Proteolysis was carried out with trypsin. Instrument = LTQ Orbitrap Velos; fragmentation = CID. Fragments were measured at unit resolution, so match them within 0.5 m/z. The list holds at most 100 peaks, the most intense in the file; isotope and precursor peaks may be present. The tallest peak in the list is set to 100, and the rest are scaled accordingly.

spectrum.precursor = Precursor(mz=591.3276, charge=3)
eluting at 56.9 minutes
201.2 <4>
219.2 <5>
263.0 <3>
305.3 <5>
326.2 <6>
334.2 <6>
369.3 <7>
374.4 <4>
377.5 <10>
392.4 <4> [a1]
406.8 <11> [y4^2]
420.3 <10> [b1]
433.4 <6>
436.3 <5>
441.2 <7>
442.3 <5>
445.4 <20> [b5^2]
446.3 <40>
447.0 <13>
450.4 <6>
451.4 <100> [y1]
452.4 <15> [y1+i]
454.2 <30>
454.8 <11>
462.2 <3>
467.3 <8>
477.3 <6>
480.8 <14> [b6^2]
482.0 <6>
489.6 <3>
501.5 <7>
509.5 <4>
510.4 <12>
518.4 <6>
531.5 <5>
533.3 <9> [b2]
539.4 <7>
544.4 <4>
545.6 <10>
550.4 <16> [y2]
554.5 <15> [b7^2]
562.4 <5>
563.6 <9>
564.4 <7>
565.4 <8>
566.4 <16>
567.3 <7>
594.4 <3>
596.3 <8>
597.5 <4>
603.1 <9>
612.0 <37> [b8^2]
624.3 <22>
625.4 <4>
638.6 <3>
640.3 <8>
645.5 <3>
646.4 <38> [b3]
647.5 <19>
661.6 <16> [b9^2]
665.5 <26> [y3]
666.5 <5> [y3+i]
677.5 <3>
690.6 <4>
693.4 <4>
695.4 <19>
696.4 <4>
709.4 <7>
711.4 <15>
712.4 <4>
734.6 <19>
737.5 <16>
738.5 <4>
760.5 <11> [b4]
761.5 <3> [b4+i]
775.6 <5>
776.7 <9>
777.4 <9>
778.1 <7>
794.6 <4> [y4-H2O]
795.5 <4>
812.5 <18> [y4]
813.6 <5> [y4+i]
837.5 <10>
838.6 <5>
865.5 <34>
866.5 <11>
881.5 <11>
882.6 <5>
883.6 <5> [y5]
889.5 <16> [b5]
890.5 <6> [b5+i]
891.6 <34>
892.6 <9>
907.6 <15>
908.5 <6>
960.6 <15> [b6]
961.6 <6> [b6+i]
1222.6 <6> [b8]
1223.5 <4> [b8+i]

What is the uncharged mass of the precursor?
1770.961 Da, which is the difference m/z − 1.00728 multiplied by 3.

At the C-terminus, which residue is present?
Lysine (K)

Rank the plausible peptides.
[+304.2054]-DLINEAM[+15.9949]DVK[+304.2054] (prob. 99%)

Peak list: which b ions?
b1, b2, b3, b4, b5, b6, b7, b8 and b9.

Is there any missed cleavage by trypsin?
Missed cleavages: none.

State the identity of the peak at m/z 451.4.
The signal at m/z 451.4 corresponds to y1, namely the last residue (K), charge 1+.

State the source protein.
non-specific serine/threonine protein kinase (Stk4, A0A8I5Y708, Rattus norvegicus), residues 379 to 388.